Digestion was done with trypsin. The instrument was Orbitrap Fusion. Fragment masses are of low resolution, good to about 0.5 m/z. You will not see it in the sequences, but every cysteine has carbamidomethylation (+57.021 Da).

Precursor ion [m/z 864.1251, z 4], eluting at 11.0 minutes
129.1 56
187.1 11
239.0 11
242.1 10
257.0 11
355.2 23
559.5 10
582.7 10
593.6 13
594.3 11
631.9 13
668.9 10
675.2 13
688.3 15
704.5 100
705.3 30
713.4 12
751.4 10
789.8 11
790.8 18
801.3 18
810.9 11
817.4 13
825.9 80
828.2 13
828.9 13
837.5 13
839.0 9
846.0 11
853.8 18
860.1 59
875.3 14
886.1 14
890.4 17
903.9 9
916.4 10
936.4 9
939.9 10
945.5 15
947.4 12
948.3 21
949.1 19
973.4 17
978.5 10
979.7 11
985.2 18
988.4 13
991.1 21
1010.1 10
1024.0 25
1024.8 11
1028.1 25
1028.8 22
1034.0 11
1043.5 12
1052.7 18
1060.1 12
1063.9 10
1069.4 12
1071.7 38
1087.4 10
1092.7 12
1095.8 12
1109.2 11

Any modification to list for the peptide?
Nope.

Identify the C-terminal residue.
Arginine (R)

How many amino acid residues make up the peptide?
The peptide is 33 residues long.

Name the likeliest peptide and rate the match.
{"KLIQEEDDDDDDEDKGADSRPSGSSQGASSSGR": "99%"}

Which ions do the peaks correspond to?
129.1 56 unknown
187.1 11 unknown
239.0 11 unknown
242.1 10 b2 or b4(2+)
257.0 11 unknown
355.2 23 b3
559.5 10 unknown
582.7 10 unknown
593.6 13 unknown
594.3 11 unknown
631.9 13 unknown
668.9 10 unknown
675.2 13 y21(3+)
688.3 15 unknown
704.5 100 y15(2+)
705.3 30 unknown
713.4 12 a6 or y22(3+)
751.4 10 unknown
789.8 11 unknown
790.8 18 unknown
801.3 18 unknown
810.9 11 unknown
817.4 13 unknown
825.9 80 y18(2+)
828.2 13 unknown
828.9 13 unknown
837.5 13 unknown
839.0 9 unknown
846.0 11 unknown
853.8 18 unknown
860.1 59 unknown
875.3 14 unknown
886.1 14 unknown
890.4 17 unknown
903.9 9 unknown
916.4 10 unknown
936.4 9 unknown
939.9 10 unknown
945.5 15 unknown
947.4 12 y20(2+)
948.3 21 y28(3+)
949.1 19 unknown
973.4 17 unknown
978.5 10 unknown
979.7 11 unknown
985.2 18 unknown
988.4 13 unknown
991.1 21 unknown
1010.1 10 unknown
1024.0 25 b18(2+)
1024.8 11 unknown
1028.1 25 unknown
1028.8 22 unknown
1034.0 11 y30(3+)
1043.5 12 unknown
1052.7 18 unknown
1060.1 12 unknown
1063.9 10 unknown
1069.4 12 y22(2+) or b9-17
1071.7 38 y31(3+)
1087.4 10 unknown
1092.7 12 unknown
1095.8 12 unknown
1109.2 11 unknown

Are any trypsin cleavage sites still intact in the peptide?
The count is 2, after K1 and K15.

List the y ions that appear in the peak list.
y15, y18, y20, y21, y28, y30 and y31.

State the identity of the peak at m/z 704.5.
Assignment for m/z 704.5: y15(2+), i.e. the last 15 residues (SRPSGSSQGASSSGR), charge 2+.